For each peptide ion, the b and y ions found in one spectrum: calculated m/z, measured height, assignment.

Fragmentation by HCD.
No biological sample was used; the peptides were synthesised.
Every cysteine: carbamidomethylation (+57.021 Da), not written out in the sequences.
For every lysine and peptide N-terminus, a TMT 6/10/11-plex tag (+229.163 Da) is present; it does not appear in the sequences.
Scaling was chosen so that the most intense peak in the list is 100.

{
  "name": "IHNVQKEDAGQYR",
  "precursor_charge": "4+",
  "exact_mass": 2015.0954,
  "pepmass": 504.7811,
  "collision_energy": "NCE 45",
  "peak_list": [[175.119, 32.0, "y1"], [240.660, 48.0, "b2^2"], [297.682, 48.0, "b3^2"], [338.182, 7.0, "y2"], [343.254, 100.0, "b1"], [347.216, 10.0, "b4^2"], [466.241, 3.0, "y3"], [480.313, 74.0, "b2"], [523.262, 12.0, "y4"], [594.299, 48.0, "y5"], [598.317, 14.0, "y8^2"], [662.346, 7.0, "y9^2"], [693.424, 4.0, "b4"], [709.326, 12.0, "y6"], [711.881, 2.0, "y10^2"], [747.427, 1.0, "b9^2"], [768.902, 1.0, "y11^2"], [838.369, 7.0, "y7"]]
}

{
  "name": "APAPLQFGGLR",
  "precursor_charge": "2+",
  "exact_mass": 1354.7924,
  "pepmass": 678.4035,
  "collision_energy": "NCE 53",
  "peak_list": [[175.119, 80.0, "y1"], [288.203, 5.0, "y2"], [301.207, 100.0, "b1"], [345.224, 5.0, "y3"], [398.260, 21.0, "b2"], [402.246, 9.0, "y4"], [444.259, 2.0, "y8^2"], [469.297, 74.0, "b3"], [549.314, 8.0, "y5"], [566.350, 3.0, "b4"], [677.373, 4.0, "y6"], [679.434, 6.0, "b5"], [790.457, 3.0, "y7"], [807.493, 2.0, "b6"], [887.510, 4.0, "y8"], [958.547, 1.0, "y9"], [1055.600, 2.0, "y10"]]
}

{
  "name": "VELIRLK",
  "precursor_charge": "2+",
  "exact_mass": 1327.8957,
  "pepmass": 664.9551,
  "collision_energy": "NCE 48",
  "peak_list": [[329.239, 41.0, "b1"], [376.276, 23.0, "y1"], [458.281, 100.0, "b2"], [489.360, 13.0, "y2"], [571.365, 40.0, "b3"], [645.461, 1.0, "y3"], [684.449, 10.0, "b4"], [840.550, 2.0, "b5"], [871.629, 2.0, "y5"], [1000.672, 1.0, "y6"]]
}

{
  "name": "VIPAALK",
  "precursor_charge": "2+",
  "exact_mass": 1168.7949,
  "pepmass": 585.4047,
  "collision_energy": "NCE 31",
  "peak_list": [[329.239, 44.0, "b1"], [364.747, 4.0, "y5^2"], [376.276, 12.0, "y1"], [421.289, 1.0, "y6^2"], [442.323, 69.0, "b2"], [489.360, 6.0, "y2"], [560.397, 7.0, "y3"], [610.413, 2.0, "b4"], [631.434, 4.0, "y4"], [681.450, 6.0, "b5"], [728.487, 100.0, "y5"], [794.534, 3.0, "b6"], [841.571, 25.0, "y6"]]
}

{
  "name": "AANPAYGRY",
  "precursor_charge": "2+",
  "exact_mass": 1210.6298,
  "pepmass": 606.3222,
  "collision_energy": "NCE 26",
  "peak_list": [[182.081, 5.0, "y1"], [301.207, 27.0, "b1"], [372.244, 21.0, "b2"], [395.204, 5.0, "y3"], [486.287, 70.0, "b3"], [515.785, 100.0, "b8^2"], [583.340, 6.0, "b4"], [654.377, 69.0, "b5"], [726.357, 46.0, "y6"], [817.441, 36.0, "b6"], [840.400, 25.0, "y7"], [874.462, 15.0, "b7"], [911.437, 40.0, "y8"]]
}

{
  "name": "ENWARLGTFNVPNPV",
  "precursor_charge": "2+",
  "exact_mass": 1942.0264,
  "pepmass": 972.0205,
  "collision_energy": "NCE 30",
  "peak_list": [[215.139, 100.0, "y2"], [329.182, 9.5, "y3"], [359.213, 9.5, "b1"], [426.235, 42.8, "y4"], [473.256, 4.8, "b2"], [709.873, 38.1, "b10^2"], [759.407, 42.8, "b11^2"], [807.933, 14.3, "b12^2"], [864.955, 57.1, "b13^2"], [913.481, 4.8, "b14^2"], [1418.738, 9.5, "b10"], [1517.806, 19.0, "b11"]]
}

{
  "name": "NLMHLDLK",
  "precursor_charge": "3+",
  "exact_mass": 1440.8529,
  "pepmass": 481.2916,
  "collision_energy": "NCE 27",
  "peak_list": [[344.213, 2.0, "b1"], [359.239, 3.0, "y4^2"], [363.202, 100.0, "b4^2"], [376.276, 21.0, "y1"], [419.744, 22.0, "b5^2"], [427.768, 16.0, "y5^2"], [457.297, 13.0, "b2"], [477.257, 57.0, "b6^2"], [489.360, 33.0, "y2"], [533.799, 5.0, "b7^2"], [588.338, 44.0, "b3"], [604.387, 50.0, "y3"], [717.471, 20.0, "y4"], [725.397, 10.0, "b4"], [854.530, 1.0, "y5"]]
}

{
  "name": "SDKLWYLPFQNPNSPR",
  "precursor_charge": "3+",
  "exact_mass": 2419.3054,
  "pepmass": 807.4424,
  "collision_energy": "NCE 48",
  "peak_list": [[175.119, 27.0, "y1"], [272.172, 33.0, "y2"], [317.202, 17.0, "b1"], [359.204, 10.0, "y3"], [395.247, 56.0, "b3^2"], [432.229, 100.0, "b2"], [451.789, 61.0, "b4^2"], [473.247, 3.0, "y4"], [544.829, 56.0, "b5^2"], [570.299, 35.0, "y5"], [626.361, 25.0, "b6^2"], [682.903, 8.0, "b7^2"], [684.342, 11.0, "y6"], [789.487, 17.0, "b3"], [812.401, 8.0, "y7"], [902.571, 15.0, "b4"], [959.469, 7.0, "y8"], [1056.522, 20.0, "y9"], [1088.651, 4.0, "b5"], [1169.606, 4.0, "y10"], [1251.714, 2.0, "b6"]]
}